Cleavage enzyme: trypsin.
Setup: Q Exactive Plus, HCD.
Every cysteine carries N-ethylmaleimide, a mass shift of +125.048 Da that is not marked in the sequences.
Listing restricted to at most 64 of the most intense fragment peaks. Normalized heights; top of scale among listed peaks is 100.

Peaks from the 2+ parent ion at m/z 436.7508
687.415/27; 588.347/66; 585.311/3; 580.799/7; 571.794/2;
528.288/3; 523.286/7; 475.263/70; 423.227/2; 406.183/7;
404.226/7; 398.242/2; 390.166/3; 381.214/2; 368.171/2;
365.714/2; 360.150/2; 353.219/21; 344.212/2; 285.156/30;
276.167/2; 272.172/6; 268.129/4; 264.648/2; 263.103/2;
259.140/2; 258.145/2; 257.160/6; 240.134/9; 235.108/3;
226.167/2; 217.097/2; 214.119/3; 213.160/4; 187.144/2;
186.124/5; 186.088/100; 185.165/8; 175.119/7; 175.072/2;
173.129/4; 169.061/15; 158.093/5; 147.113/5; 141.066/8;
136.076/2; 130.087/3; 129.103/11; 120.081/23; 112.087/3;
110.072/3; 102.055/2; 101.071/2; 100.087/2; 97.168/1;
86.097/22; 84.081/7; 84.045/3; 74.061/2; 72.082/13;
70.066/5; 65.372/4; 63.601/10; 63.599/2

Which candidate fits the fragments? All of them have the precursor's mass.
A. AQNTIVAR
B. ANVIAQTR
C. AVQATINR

B fits best. b and y ions with a match: 1 for A, 10 for B and 1 for C.

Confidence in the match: 0.99
Assigned peaks: 175.119 [y(1)], 276.167 [y(2)], 404.226 [y(3)], 475.263 [y(4)], 588.347 [y(5)], 687.415 [y(6)], 344.212 [y(6) 2+], 186.088 [b(2)], 285.156 [b(3)], 398.242 [b(4)], 259.140 [y(2)-NH3], 169.061 [b(2)-NH3], 268.129 [b(3)-NH3], 381.214 [b(4)-NH3], 158.093 [a(2)], 257.160 [a(3)], 185.165 [int VI-CO], 186.124 [int NV-CO], 213.160 [int VI], 214.119 [int NV], 72.082 [V immonium], 74.061 [T immonium], 84.045 [Q-NH3 immonium], 86.097 [L/I immonium], 101.071 [Q immonium], 112.087 [R-NH3 immonium]